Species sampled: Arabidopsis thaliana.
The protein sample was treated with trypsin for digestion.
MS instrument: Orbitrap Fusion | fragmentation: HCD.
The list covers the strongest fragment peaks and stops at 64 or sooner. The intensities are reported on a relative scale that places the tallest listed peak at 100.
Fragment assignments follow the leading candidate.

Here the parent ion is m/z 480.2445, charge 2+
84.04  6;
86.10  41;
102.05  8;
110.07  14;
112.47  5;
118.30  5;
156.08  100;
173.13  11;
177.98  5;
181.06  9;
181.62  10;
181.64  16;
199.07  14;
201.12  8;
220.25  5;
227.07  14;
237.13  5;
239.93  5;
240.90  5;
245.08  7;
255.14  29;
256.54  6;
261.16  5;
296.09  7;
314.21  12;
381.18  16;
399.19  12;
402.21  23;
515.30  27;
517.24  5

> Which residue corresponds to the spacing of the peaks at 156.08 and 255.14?
Observed 99.06, residue mass 99.07, matched to valine (V).

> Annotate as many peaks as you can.
  84.04 Imm-E-H2O
  86.10 Imm-L/I
  102.05 a1
  110.07 Imm-H
  156.08 y1
  173.13 internal SL-CO
  201.12 internal SL
  227.07 b2-H2O
  237.13 y2-H2O
  245.08 b2
  255.14 y2
  261.16 internal LF
  314.21 internal SLL
  402.21 y3
  515.30 y4

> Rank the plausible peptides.
EDSLLFVH, 0.99

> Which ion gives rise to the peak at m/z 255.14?
The ion at m/z 255.14 is y2, corresponding to the last 2 residues (VH), charge 1+.

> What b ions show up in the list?
b2.

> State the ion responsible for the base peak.
The peak at m/z 156.08 is y1: the last residue (H), charge 1+.